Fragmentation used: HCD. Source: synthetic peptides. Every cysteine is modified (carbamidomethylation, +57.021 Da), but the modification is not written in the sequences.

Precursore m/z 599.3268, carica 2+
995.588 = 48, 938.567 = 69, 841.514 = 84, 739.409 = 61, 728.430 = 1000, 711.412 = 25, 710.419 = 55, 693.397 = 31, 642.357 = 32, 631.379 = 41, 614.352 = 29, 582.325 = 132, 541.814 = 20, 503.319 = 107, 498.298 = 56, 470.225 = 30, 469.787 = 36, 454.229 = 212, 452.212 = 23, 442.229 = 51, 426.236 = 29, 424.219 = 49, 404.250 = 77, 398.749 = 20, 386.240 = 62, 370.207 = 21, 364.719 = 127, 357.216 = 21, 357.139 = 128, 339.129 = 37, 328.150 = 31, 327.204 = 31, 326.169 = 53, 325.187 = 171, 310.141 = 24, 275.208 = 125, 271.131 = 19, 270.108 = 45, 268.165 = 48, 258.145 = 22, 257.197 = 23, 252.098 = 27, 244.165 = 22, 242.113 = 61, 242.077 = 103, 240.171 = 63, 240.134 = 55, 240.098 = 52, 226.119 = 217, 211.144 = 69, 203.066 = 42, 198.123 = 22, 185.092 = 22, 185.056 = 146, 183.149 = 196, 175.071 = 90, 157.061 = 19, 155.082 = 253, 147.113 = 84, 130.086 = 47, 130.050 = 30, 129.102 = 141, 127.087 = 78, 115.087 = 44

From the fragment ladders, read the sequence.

Precursor (2+) at m/z 599.3268: neutral mass 1196.639 Da.

y ions, from the C-terminus, starting at water plus a proton (19.018):
y1 147.113: +128.095 = K
y2 275.208: +128.095 = K
y3 404.250: +129.042 = E
y4 503.319: +99.069 = V
y5 631.379: +128.060 = Q
y6 728.430: +97.051 = P
y7 841.514: +113.084 = L/I
y8 938.567: +97.053 = P
y9 995.588: +57.021 = G
The gap from the last y ion to the whole peptide (MH+) is 202.06, which corresponds to a gap that could be A + M, or D + S

Starting from a proton (1.007), the b series reads from the N-terminus:
b2 203.066: +202.059 = a gap that could be A + M, or D + S
b4 357.139: +154.073 = a gap that could be G + P
b5 470.225: +113.086 = L/I

From these steps alone: [202.059 Da]GPLPQVEKK. Leu and Ile weigh the same, so both are written L.

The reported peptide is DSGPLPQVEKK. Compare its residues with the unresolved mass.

The gap of 202.059 is DS, calculated 202.059.
Total: 1196.640 Da calculated, 1196.639 Da from the precursor.

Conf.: 99%
Matched peaks: y6 = 728.430; internal GP = 155.082; internal PQ = 226.119; internal PQVE = 454.229; internal PL-CO = 183.149; internal PQV = 325.187; b2-H2O = 185.056; y1-H2O = 129.102; internal PQVEK = 582.325; b4 = 357.139; y6(2+) = 364.719; y2 = 275.208; y4 = 503.319; b3-H2O = 242.077; a2 = 175.071; y1 = 147.113; y7 = 841.514; internal GP-CO = 127.087; y3 = 404.250; internal PL = 211.144; y8 = 938.567; y3-H2O = 386.240; internal SGP = 242.113; y9(2+) = 498.298; y6-H2O = 710.419; internal EK-H2O = 240.134; a5 = 442.229; y9 = 995.588; internal GPL = 268.165; y1-NH3 = 130.086; b2 = 203.066; y5 = 631.379; b4-H2O = 339.129; y8(2+) = 469.787; b5 = 470.225; y5-NH3 = 614.352; b5-H2O = 452.212; y2-H2O = 257.197; internal EK = 258.145; internal PQ-CO = 198.123; internal VEK = 357.216; y10(2+) = 541.814